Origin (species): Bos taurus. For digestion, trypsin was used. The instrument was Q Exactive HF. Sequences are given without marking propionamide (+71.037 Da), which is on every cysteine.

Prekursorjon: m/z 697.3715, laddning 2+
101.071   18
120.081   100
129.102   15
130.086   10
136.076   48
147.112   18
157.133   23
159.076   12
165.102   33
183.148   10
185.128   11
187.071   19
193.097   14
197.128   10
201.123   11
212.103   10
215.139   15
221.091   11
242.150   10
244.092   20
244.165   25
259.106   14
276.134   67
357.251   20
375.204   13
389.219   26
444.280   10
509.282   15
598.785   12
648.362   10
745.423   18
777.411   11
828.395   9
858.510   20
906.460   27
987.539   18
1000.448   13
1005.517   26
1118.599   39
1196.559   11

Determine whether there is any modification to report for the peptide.
No modifications to list.

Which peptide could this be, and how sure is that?
FQLVEEGFSPLK (confidence 99%)

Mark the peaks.
147.112  y1
357.251  y3
444.280  y4
648.362  y6
777.411  y7
906.460  y8
1005.517  y9
1118.599  y10
276.134  b2
389.219  b3
129.102  y1-H2O
130.086  y1-NH3
259.106  b2-NH3
242.150  internal QL
101.071  immonium Q
120.081  immonium F
Likely interfering peptide: DAGYEISLGLMPK/2 at m/z 697.35, with b2 187.071, b3 244.092, y2 244.165, y3 375.204, y7 745.423, y8 858.510